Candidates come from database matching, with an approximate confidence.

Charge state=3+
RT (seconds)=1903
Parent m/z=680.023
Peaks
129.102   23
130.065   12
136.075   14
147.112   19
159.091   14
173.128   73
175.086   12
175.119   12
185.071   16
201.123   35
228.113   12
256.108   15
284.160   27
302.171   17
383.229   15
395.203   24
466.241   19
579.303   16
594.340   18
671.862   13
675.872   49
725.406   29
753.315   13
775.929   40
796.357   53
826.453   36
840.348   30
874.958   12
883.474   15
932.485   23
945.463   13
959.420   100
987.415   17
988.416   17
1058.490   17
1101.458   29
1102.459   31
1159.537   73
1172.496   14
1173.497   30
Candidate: GTNNTTVYGNRIEGTVTIK (90%)
Mods: none
Molecular formula: C86H144N26O31
Measured neutral mass: 2037.047 Da
Residues the ladder does not order: G1-N3, G9-I18
Identified fragments:
- y1-18, 129.102
- imm(Y), 136.075
- y1, 147.112
- y11^2, 594.340
- y12^2, 675.872
- y13^2, 725.406
- y14^2, 775.929
- y15^2, 826.453
- y16-17^2, 874.958
- y16^2, 883.474
Likely interfering peptide: TVTVYSQDGSFR (2+), giving y1 175.119, b2 201.123, b3 302.171, y4 466.241, y7 796.357, y8 959.420, y9 1058.490, y10 1159.537

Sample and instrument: The sample was sourced from Prevotella intermedia ATCC 25611 = DSM 20706. Enzymatic digestion was performed using trypsin. Spectra were acquired on Orbitrap Fusion Lumos.